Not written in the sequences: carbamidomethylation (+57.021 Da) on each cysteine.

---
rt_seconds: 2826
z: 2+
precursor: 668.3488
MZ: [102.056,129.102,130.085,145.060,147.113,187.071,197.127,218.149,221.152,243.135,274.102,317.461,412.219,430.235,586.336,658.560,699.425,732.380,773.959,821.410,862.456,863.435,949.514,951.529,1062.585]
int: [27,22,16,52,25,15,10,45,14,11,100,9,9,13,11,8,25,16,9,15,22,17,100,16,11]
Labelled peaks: y1+ at 147.113; y2+ at 218.149; y4+ at 430.235; y5+ at 586.336; y6+ at 699.425; y8+ at 949.514; y9+ at 1062.585; b2+ at 145.060; b3+ at 274.102; y1-H2O+ at 129.102; y1-NH3+ at 130.085; y4-H2O+ at 412.219; GE internal at 187.071; EI internal at 243.135; immonium E at 102.056
Peptide: SGEISYLRPDAK 0.99
Modifications: none; Molecular formula: C58H94N16O20; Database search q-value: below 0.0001; Organism: Streptococcus pneumoniae; Precursor neutral mass: 1334.683 Da

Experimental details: The sample analysed here came from Streptococcus pneumoniae TIGR4. Conditions of this sample: strain: TIGR4; material: purified 70S ribosome; extract: in-gel trypsin digest, three gel slices. Cleavage enzyme: trypsin. Data were collected on Q Exactive HF.